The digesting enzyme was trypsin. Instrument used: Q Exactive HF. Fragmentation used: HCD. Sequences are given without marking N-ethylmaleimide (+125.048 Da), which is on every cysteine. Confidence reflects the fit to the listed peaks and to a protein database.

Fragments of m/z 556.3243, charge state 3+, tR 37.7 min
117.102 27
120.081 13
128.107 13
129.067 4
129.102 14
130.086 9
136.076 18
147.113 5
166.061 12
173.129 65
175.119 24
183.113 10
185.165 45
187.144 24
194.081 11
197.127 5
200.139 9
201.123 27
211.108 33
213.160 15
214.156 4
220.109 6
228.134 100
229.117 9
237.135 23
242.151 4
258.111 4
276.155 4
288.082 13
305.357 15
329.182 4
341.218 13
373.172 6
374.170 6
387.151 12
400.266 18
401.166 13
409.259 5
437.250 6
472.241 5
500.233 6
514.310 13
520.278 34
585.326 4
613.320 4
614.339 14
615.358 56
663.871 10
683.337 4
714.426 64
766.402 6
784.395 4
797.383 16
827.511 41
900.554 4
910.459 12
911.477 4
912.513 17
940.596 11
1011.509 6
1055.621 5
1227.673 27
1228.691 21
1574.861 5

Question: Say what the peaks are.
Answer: 175.12 [y1 +R], 400.27 [y3 +PK], 514.31 [y4 +N], 615.36 [y5 +T], 714.43 [y6 +V], 827.51 [y7 +L], 940.60 [y8 +L], 1055.62 [y9 +D], 1227.67 [y11 +GD], 614.34 [y11^2], 663.87 [y12^2 +V], 228.13 [b2 +VQ], 341.22 [b3 +I], 211.11 [b2-NH3], 200.14 [a2], 173.13 [int(VT-CO)], 183.11 [int(VT-H2O)], 185.17 [int(IV-CO)], 201.12 [int(VT)], 213.16 [int(IV)], 214.16 [int(QI-CO)], 229.12 [int(DL)], 242.15 [int(QI)], 288.08 [int(GDD)], 387.15 [int(VGDD)], 401.17 [int(GDDL)]

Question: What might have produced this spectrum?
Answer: VQIVGDDLLVTNPKR, probability 0.99

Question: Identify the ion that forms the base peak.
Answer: You are looking at b2 at m/z 228.134, which corresponds to the first 2 residues (VQ), charge 1+.

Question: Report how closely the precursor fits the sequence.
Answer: A theoretical m/z of 556.3211 puts the error at +5.8 ppm.